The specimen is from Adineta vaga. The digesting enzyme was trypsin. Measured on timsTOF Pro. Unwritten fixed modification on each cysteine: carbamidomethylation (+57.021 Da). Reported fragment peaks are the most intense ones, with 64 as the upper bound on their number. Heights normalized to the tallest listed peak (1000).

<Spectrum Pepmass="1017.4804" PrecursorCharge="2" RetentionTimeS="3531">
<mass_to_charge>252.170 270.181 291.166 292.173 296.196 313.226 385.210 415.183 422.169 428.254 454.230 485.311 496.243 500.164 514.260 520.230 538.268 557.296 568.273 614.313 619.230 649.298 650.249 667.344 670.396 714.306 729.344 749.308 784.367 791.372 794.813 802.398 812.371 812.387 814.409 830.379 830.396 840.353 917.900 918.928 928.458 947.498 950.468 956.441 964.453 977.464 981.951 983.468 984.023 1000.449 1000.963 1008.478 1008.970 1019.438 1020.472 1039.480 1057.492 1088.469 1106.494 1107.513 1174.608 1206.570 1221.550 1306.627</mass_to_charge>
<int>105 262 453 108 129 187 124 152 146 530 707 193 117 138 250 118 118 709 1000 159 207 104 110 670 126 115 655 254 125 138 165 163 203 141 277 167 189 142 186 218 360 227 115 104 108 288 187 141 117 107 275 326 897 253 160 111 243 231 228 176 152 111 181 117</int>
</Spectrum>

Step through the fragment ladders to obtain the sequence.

The precursor, m/z 1017.4804 with charge state 2+, has neutral mass 2032.946 Da.

The y-ion series, read from the C-terminus, with a start of 19.018 (water plus a proton):
y? 291.166: +272.148 = a stretch of undetermined residues
y? 454.230: +163.064 = Y
y? 568.273: +114.043 = N
y? 667.344: +99.071 = V
y? 814.409: +147.065 = F
y? 928.458: +114.049 = N
y? 1057.492: +129.034 = E
Gap from the last y ion to MH+: 976.46 = a stretch of undetermined residues

The b ions, taken from the N-terminus, build up from a proton (1.007):
b? 313.226: +312.219 = a gap consistent with R + R
b? 428.254: +115.028 = D
b? 557.296: +129.042 = E
b? 614.313: +57.017 = G
b? 729.344: +115.031 = D
b? 830.396: +101.052 = T
b? 977.464: +147.068 = F
b? 1106.494: +129.030 = E

What the steps support is <gap 312.219>DEGDTFENFVNY<gap 272.148>; they leave the rest open.

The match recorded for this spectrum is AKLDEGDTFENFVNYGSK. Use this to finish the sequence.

AKL weighs 312.216, for the gap of 312.219.
GSK weighs 272.148, for the gap of 272.148.
The peptide's calculated mass is 2032.938 Da.

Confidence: 99%
Assignments: y3 291.166; y4 454.230; y5 568.273; y6 667.344; y7 814.409; y8 928.458; y9 1057.492; y16++ 917.900; y17++ 981.951; b3 313.226; b4 428.254; b5 557.296; b6 614.313; b7 729.344; b8 830.396; b9 977.464; b10 1106.494; y9-H2O 1039.480; b3-NH3 296.196; b8-H2O 812.371; b10-H2O 1088.469; a8 802.398; precursor-H2O++ 1008.478; precursor-NH3++ 1008.970; internal LDEG 415.183; internal NYGS 422.169